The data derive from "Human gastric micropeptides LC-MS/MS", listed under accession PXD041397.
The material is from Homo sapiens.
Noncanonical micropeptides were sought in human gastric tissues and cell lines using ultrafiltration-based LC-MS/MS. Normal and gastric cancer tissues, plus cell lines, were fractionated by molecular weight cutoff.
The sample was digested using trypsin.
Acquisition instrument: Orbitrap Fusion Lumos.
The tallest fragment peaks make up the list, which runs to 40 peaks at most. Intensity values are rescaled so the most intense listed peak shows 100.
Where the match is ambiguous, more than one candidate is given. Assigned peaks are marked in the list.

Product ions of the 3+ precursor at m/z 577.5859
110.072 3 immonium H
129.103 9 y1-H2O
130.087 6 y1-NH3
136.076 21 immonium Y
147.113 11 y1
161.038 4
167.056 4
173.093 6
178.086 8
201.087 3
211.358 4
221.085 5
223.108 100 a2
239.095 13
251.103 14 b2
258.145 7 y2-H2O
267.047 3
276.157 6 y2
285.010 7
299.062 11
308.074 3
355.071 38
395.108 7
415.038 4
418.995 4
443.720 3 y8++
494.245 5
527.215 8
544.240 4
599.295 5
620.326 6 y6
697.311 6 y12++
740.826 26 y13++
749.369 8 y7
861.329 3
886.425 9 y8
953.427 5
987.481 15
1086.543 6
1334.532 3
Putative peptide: SYSC[+45.9877]QVMHEGSTVEK [good, 90%]
Protein: Immunoglobulin lambda-like polypeptide 1 (IGLL1, P15814)
Position in protein: 191-205
Protein's organism: Homo sapiens
Measured neutral mass: 1729.736 Da